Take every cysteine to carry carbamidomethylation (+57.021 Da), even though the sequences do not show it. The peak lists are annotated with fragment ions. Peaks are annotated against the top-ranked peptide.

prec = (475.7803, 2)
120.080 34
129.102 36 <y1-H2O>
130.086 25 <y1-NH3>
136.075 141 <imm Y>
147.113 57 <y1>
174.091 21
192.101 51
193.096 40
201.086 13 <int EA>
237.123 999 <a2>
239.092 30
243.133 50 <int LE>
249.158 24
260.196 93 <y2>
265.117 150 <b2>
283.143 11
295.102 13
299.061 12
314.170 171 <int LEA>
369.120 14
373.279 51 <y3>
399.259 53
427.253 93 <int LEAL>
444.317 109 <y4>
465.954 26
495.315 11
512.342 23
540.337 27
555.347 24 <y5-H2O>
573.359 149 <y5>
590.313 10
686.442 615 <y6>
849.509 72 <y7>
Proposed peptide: TYLEALLK
How sure: confident, 99%
Could also be: none in contention
Mods: none
Bond coverage: 7 of 7
Order taken from the database: none

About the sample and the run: Species: Homo sapiens. Peptide fragmentation: HCD.